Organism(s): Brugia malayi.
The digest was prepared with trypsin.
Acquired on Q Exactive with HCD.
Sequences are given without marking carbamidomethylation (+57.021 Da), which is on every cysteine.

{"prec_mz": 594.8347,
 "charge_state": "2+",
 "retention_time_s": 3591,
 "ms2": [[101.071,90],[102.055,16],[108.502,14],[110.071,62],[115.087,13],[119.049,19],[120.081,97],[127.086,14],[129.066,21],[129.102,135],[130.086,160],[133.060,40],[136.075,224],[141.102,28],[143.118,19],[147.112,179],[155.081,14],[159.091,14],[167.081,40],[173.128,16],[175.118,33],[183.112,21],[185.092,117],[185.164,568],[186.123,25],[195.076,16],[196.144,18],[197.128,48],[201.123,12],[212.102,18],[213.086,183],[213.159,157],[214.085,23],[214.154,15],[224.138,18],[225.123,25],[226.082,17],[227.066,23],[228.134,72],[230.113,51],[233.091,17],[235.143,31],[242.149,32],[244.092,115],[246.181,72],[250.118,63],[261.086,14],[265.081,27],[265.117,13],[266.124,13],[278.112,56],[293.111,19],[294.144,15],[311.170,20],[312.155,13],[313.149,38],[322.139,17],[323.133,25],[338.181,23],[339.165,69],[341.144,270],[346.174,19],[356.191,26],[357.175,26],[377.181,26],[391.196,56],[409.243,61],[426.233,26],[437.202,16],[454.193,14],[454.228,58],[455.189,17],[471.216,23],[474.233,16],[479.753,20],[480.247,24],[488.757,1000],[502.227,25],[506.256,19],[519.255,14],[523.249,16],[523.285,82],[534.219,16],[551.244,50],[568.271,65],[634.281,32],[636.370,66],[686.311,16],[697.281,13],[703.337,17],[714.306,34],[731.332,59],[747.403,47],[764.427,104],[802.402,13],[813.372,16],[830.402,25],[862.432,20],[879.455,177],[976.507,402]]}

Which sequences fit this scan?
LVPDQLNYVK 99%

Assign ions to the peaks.
101.071 = immonium Q; 129.102 = y1-18; 130.086 = y1-17; 136.075 = immonium Y; 147.112 = y1; 185.092 = PD-28 internal; 185.164 = a2; 197.128 = VP internal; 213.086 = PD internal; 213.159 = b2; 214.154 = QL-28 internal; 228.134 = LN internal; 242.149 = QL internal; 244.092 = DQ internal; 246.181 = y2; 250.118 = NY-28 internal; 278.112 = NY internal; 312.155 = VPD internal; 341.144 = PDQ internal; 356.191 = QLN internal; 357.175 = DQL internal; 377.181 = NYV internal; 391.196 = LNY internal; 409.243 = y3; 454.228 = PDQL internal; 471.216 = DQLN internal; 479.753 = y8-18^2; 480.247 = y8-17^2; 488.757 = y8^2; 506.256 = y4-17; 519.255 = QLNY internal; 523.285 = y4; 568.271 = PDQLN internal; 636.370 = y5; 731.332 = PDQLNY internal; 747.403 = y6-17; 764.427 = y6; 862.432 = y7-17; 879.455 = y7; 976.507 = y8

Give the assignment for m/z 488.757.
m/z 488.757, ion y8^2, the last 8 residues (PDQLNYVK), charge 2+.

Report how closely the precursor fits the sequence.
The expected m/z is 594.8348, making the error -0.1 ppm.

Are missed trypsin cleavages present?
No, none.